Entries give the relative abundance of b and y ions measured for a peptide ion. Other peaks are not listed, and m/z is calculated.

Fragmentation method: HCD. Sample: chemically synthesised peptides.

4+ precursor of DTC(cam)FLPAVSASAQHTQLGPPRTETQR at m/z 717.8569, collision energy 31
[175.119,6] y1+, [217.082,7] b2+, [377.113,22] b3+, [404.225,2] y3+, [492.765,4] y8++, [507.602,1] y13+++,
[521.275,5] y9++, [524.181,11] b4+, [577.817,2] y10++, [602.978,3] y16+++, [626.657,2] y17+++, [637.265,5] b5+,
[641.847,1] y11++, [655.668,8] y18+++, [688.691,15] y19+++, [692.371,9] y12++, [712.370,14] y20+++, [744.721,100] y21+++,
[760.900,11] y13++, [782.416,14] y22+++, [824.929,10] y14++, [831.438,1] y23+++, [860.448,11] y15++, [903.964,19] y16++,
[939.482,11] y17++, [982.998,33] y18++, [1032.533,13] y19++, [1068.051,6] y20++, [1116.578,11] y21++

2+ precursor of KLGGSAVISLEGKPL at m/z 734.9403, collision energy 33
[132.102,1] y1+, [229.155,100] y2+, [242.186,3] b2+, [299.208,1] b3+, [356.229,1] b4+, [357.250,3] y3+,
[363.729,1] b8++, [407.245,1] b9++, [414.271,3] y4+, [443.261,3] b5+, [514.298,5] b6+, [543.314,1] y5+,
[613.367,12] b7+, [656.398,1] y6+, [669.393,2] b14++, [726.451,11] b8+, [743.430,2] y7+, [813.483,5] b9+,
[856.514,1] y8+, [926.567,4] b10+, [955.582,1] y9+, [1055.609,6] b11+, [1112.631,4] b12+, [1113.651,3] y11+,
[1227.694,1] y13+, [1240.726,4] b13+, [1340.778,1] y14+

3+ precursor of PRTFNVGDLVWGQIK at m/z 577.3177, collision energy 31
[147.113,16] y1+, [254.161,2] b2+, [260.197,9] y2+, [308.664,13] b5++, [316.182,4] y5++, [358.198,7] b6++,
[365.716,2] y6++, [388.255,3] y3+, [444.222,46] b8++, [445.277,34] y4+, [500.764,12] b9++, [502.277,3] b4+,
[616.320,35] b5+, [631.356,100] y5+, [643.338,2] b11++, [715.389,12] b6+, [730.425,45] y6+, [772.410,9] b7+,
[843.509,10] y7+, [887.437,77] b8+, [958.536,9] y8+, [1000.521,38] b9+, [1015.557,14] y9+, [1099.589,12] b10+

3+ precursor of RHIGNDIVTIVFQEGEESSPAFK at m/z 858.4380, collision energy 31
[147.113,13] y1+, [183.113,5] y3++, [294.181,18] y2+, [347.175,47] b6++, [365.218,8] y3+, [403.717,47] b7++,
[407.251,7] b3+, [453.251,40] b8++, [462.271,92] y4+, [464.273,4] b4+, [503.775,86] b9++, [549.303,30] y5+,
[560.317,32] b10++, [609.851,35] b11++, [636.335,31] y6+, [683.385,10] b12++, [693.343,42] b6+, [765.378,29] y7+,
[806.427,35] b7+, [811.936,6] b14++, [840.447,7] b15++, [894.420,14] y8+, [905.495,39] b8+, [951.442,100] y9+,
[1006.543,46] b9+, [1080.484,66] y10+, [1119.627,53] b10+, [1208.543,34] y11+, [1218.695,52] b11+, [1355.611,54] y12+,
[1365.764,19] b12+, [1454.680,16] y13+, [1493.822,5] b13+, [1567.764,4] y14+